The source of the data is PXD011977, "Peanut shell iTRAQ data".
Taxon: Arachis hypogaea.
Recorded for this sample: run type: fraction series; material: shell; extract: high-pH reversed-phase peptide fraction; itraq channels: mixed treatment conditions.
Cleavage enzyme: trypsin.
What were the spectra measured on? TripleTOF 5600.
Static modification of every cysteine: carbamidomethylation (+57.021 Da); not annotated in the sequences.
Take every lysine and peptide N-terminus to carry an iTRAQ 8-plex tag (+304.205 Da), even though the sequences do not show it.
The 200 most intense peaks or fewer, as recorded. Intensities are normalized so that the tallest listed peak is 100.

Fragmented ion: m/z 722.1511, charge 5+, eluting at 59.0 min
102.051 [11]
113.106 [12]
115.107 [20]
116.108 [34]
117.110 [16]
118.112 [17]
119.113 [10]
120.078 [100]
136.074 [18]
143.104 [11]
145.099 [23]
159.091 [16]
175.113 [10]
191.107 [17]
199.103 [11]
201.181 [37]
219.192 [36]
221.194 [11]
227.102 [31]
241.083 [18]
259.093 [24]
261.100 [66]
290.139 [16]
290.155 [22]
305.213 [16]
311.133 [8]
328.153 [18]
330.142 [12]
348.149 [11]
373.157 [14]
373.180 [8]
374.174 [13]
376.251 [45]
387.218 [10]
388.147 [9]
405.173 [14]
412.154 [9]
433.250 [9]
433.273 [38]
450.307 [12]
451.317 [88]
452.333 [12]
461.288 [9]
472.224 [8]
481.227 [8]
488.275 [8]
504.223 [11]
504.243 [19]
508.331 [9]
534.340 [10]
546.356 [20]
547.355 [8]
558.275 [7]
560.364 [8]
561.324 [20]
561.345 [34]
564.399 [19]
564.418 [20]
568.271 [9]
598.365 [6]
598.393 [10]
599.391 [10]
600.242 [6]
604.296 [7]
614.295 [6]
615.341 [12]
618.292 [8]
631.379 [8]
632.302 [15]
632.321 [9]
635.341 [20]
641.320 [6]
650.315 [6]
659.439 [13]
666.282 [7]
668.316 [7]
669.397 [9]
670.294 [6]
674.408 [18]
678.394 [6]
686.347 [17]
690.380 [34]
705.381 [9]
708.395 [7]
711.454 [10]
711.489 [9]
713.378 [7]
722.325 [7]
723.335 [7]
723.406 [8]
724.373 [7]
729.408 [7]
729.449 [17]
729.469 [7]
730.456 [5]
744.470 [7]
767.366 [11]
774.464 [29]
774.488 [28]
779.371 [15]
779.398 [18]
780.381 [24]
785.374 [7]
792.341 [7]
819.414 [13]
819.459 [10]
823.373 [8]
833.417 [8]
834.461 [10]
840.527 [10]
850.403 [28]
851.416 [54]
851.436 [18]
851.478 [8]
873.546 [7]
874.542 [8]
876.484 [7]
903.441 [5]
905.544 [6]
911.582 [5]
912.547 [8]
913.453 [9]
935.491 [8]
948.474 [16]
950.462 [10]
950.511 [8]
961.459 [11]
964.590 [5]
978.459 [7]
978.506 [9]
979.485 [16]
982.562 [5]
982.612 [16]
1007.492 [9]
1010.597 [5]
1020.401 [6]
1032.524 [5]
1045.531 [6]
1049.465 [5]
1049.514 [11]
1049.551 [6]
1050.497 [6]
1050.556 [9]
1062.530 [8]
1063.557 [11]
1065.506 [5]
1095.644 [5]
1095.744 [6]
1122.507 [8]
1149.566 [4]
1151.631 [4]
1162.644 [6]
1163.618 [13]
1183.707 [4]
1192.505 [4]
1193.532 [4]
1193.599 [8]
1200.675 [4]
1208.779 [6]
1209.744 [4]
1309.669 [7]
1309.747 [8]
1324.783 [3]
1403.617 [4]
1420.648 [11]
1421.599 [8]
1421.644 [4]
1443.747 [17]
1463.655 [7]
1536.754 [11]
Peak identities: 405.173 y3 +DDR | 504.243 y4 +V | 632.302 y5 +Q | 779.371 y6 +F | 850.403 y7 +A | 978.459 y8 +Q | 1049.514 y9 +A | 1309.669 y11 +FL | 376.251 b1 +A | 433.273 b2 +G | 561.324 b3 +Q | 690.380 b4 +E | 819.414 b5 +E | 948.474 b6 +E | 388.147 y3-NH3 | 614.295 y5-H2O | 961.459 y8-NH3 | 481.227 y8-NH3++ | 305.213 tag ion | 113.106 tag reporter | 115.107 tag reporter | 116.108 tag reporter | 117.110 tag reporter | 118.112 tag reporter | 119.113 tag reporter
Peptide: AGQEEENEGGNIFSGFTPEFLAQAFQVDDR, 0.90
PTMs: only the fixed ones | Chemical formula: C151[13C]7H232N41[15N]O55 | Precursor mass error: +9.4 ppm | Backbone bonds with an ion: 14 of 29 | Neutral mass: 3605.719 Da